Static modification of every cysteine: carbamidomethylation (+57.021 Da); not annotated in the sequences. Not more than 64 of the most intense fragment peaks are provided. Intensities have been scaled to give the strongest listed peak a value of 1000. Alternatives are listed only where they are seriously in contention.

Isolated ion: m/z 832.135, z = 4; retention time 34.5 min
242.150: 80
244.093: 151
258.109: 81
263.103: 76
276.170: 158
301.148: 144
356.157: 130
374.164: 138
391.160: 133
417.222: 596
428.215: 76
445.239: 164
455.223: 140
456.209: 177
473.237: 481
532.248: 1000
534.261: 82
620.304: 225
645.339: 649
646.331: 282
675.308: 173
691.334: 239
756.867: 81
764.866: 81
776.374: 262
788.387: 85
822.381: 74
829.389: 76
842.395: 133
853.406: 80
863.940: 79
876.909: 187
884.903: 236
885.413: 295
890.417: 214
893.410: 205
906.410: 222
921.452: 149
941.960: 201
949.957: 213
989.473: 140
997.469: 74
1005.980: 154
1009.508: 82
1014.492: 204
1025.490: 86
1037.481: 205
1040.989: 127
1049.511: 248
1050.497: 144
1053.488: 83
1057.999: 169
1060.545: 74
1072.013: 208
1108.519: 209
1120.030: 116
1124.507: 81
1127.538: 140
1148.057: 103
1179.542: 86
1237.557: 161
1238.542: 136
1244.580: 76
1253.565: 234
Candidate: ATSNVFAM[Oxidation]FDQSQIQEFKEAFNMIDQNR
Reliability: near certain, 99%
Other candidates: none found
Modifications: oxidation on M8
Formula: C144H217N39O48S2
Share of listed intensity explained: 64%
Measured neutral mass: 3324.511 Da
Order not fixed by the main ion series: A1-N4, F9-Q11, Q15-E16, F17-K18, Q26-R28
Marked peaks:
internal QI: 242.150
internal DQ: 244.093
y4-NH3²⁺: 258.109
internal FD: 263.103
internal FK: 276.170
internal SNV: 301.148
b4-H2O: 356.157
b4: 374.164
internal FDQ: 391.160
y3: 417.222
a5: 445.239
b5-H2O: 455.223
b5-NH3: 456.209
b5: 473.237
y4: 532.248
b6: 620.304
y5: 645.339
b7: 691.334
y12²⁺: 756.867
y6: 776.374
y14-NH3²⁺: 876.909
y14²⁺: 885.413
y7: 890.417
b9-CH4SO: 921.452
y15²⁺: 941.960
y16-NH3²⁺: 997.469
y16²⁺: 1005.980
y8: 1037.481
y17-NH3²⁺: 1040.989
y17²⁺: 1049.511
y9: 1108.519
y10: 1237.557
y20²⁺: 1244.580

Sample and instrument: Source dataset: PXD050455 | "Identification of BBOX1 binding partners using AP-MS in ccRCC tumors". The sample under study is from Homo sapiens. Recorded for this sample: material: cell-derived xenograft tumor; extract: HA-agarose immunoprecipitate, tryptic digest. The proteins were cleaved with trypsin. Instrument: Q Exactive HF (fragmentation by HCD).